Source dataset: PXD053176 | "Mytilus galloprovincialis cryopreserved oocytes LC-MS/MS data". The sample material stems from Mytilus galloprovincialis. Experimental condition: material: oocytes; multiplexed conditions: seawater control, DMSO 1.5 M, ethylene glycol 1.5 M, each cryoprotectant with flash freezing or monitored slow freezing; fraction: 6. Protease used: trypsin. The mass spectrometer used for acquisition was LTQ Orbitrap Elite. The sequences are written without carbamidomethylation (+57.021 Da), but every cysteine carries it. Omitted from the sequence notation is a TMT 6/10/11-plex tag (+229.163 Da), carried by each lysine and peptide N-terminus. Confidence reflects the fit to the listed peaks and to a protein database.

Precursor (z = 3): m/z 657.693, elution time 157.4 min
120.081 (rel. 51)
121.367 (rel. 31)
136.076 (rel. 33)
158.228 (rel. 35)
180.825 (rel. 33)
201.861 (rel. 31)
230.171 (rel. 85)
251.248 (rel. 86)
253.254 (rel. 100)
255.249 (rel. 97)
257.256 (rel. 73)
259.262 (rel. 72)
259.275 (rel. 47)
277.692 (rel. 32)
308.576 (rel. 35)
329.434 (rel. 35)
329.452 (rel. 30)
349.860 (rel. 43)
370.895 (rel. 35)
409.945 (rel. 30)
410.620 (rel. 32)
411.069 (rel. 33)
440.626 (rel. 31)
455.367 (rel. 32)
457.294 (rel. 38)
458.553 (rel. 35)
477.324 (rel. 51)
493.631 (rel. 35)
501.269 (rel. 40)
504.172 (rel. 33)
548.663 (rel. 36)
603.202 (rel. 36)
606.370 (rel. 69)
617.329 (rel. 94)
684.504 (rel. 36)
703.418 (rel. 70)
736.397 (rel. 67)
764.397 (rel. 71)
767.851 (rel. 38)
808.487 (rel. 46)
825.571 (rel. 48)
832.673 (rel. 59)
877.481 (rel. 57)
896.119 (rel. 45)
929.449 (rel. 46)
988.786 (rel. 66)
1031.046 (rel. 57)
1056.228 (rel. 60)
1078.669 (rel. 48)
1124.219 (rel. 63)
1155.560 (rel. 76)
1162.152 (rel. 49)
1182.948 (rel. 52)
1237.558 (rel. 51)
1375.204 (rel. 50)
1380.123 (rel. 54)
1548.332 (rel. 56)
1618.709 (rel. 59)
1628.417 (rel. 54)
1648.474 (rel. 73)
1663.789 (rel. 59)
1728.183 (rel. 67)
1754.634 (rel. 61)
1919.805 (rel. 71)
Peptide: NLCFIYDLPETK
Estimated probability: 0.99
Next best: none
Calculated monoisotopic mass: 1970.0589 Da | Explained intensity: 21%
Peak identities: y2 +TK (477.32); y3 +E (606.37); y4 +P (703.42); b2 +NL (457.29); b3 +C (617.33); b4 +F (764.40); b5 +I (877.48); a4 (736.40); F immonium (120.08); Y immonium (136.08); tag ion (230.17)